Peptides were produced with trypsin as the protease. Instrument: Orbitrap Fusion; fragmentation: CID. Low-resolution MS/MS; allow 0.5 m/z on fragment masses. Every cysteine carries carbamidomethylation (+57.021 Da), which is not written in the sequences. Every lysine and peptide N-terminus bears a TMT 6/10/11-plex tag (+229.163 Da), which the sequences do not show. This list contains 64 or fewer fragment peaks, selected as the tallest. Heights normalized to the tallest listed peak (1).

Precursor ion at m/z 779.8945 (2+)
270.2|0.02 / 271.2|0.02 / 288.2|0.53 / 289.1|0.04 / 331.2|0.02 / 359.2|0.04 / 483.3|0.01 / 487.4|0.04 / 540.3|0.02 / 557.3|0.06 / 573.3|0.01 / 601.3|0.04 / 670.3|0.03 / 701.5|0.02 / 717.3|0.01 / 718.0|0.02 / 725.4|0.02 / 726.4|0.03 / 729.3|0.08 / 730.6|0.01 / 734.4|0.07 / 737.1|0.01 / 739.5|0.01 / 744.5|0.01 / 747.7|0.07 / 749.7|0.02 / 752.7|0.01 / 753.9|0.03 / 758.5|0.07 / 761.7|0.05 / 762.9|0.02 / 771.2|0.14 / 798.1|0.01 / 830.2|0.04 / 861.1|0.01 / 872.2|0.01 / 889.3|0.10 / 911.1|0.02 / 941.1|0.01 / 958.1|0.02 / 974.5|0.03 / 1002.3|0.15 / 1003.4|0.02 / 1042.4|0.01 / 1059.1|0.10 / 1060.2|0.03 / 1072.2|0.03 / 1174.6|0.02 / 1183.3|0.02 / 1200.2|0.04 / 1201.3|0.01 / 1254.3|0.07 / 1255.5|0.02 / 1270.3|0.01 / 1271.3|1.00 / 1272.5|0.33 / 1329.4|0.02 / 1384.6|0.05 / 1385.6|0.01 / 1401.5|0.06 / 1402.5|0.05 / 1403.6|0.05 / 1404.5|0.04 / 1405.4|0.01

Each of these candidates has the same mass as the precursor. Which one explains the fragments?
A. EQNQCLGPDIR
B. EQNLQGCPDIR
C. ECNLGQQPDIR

A, that is, EQNQCLGPDIR. Looking at matched b and y ions, we get 16 for A, 11 for B and 7 for C.

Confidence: 99%
Peak identities: b9+ at 1271.3; y2+ at 288.2; b6+ at 1002.3; b7+ at 1059.1; b5+ at 889.3; b4+ at 729.3; y5+ at 557.3; b10+ at 1384.6; b3+ at 601.3; b2+ at 487.4; y7+ at 830.2; b1+ at 359.2; y6+ at 670.3; b7+ isotope at 1060.2; a6+ at 974.5; y2-NH3+ at 271.2; y5-NH3+ at 540.3; b6+ isotope at 1003.4; b10+ isotope at 1385.6